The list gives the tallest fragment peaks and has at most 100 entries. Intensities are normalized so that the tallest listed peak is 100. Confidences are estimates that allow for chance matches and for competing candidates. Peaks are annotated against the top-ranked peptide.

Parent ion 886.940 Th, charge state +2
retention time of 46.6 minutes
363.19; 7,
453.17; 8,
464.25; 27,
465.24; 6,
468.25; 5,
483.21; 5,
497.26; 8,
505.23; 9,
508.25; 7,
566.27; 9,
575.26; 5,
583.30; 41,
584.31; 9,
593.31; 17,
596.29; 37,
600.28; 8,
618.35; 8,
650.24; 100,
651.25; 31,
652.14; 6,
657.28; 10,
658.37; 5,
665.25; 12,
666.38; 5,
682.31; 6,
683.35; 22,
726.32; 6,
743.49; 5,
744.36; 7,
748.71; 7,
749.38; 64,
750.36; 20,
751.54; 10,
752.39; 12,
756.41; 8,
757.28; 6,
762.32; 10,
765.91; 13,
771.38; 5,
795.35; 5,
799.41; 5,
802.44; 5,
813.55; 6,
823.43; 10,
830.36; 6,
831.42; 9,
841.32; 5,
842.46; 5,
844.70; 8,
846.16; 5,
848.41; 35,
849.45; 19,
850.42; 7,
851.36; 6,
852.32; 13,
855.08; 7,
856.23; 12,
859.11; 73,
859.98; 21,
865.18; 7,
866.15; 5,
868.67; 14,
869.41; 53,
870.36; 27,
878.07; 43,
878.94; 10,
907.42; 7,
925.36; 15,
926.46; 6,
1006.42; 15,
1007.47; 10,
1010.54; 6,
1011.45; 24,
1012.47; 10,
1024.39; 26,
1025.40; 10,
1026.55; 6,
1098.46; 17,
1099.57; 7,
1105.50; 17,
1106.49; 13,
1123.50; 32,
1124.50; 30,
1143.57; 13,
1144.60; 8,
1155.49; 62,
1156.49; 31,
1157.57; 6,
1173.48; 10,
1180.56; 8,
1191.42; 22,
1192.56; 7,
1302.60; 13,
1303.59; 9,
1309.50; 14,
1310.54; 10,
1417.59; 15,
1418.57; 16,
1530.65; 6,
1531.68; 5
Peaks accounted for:
- y3, 363.19
- y4, 464.25
- y5, 593.31
- y6, 650.24
- y7, 749.38
- y8, 848.41
- y9, 1011.45
- y10, 1098.46
- y11, 1155.49
- y12, 1302.60
- y13, 1417.59
- y14, 1530.65
- y14 2+, 765.91
- b5, 618.35
- b7, 762.32
- b8, 925.36
- b9, 1024.39
- b10, 1123.50
- b11, 1180.56
- b12, 1309.50
- y5-H2O, 575.26
- y8-H2O, 830.36
- b4-H2O, 453.17
- b5-H2O, 600.28
- b6-H2O, 657.28
- b7-H2O, 744.36
- b8-H2O, 907.42
- b9-H2O, 1006.42
- b10-H2O, 1105.50
- precursor-H2O 2+, 878.07
- y4 isotope, 465.24
- y6 isotope, 651.25
- b6-H2O isotope, 658.37
- y7 isotope, 750.36
- y8 isotope, 849.45
- b8 isotope, 926.46
- b9-H2O isotope, 1007.47
- y9 isotope, 1012.47
- b9 isotope, 1025.40
- y10 isotope, 1099.57
- b10-H2O isotope, 1106.49
- y11 isotope, 1156.49
- y12 isotope, 1303.59
- b12 isotope, 1310.54
- y13 isotope, 1418.57
- y14 isotope, 1531.68
Rank 1: ELIDFGSYVVGETTSR, 99%
Modified residues: none
Formula: C78H121N19O28
Calculated monoisotopic mass: 1771.8628 Da
Intensity explained: 56%

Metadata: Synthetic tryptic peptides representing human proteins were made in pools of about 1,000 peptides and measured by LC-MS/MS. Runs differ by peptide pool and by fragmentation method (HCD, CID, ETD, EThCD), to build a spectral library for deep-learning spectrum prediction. The sample: run type: standard; material: synthetic tryptic peptide pool. Instrument: Orbitrap Fusion ETD, CID. Low-resolution MS/MS; allow 0.5 m/z on fragment masses. Origin: chemical peptide synthesis.